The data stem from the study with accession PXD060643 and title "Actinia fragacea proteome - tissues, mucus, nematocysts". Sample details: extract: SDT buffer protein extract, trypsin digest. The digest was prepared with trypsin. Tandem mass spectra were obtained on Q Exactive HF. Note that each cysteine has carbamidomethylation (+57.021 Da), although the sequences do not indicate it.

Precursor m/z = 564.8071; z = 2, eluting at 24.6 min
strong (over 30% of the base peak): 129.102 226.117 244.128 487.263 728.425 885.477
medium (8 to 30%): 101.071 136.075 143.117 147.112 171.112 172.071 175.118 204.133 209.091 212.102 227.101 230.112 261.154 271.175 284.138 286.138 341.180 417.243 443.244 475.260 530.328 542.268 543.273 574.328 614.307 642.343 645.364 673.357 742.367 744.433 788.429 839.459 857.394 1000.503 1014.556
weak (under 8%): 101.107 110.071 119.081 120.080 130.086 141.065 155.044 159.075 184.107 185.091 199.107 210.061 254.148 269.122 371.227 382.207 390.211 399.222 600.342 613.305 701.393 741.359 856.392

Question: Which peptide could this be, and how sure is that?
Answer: KDPSTIPWGK
Certainty: 0.99

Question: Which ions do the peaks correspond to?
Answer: y1 147.11; y2 204.13; y3 390.21; y4 487.26; y5 600.34; y6 701.39; y7 788.43; y8 885.48; y8^2 443.24; y9 1000.50; b2 244.13; b3 341.18; b6 642.34; y1-H2O 129.10; y1-NH3 130.09; b2-H2O 226.12; b2-NH3 227.10; a1 101.11; int(PST) 286.14; int(PSTI) 399.22

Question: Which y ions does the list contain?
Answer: y1, y2, y3, y4, y5, y6, y7, y8 and y9.

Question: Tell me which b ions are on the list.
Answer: b2, b3 and b6.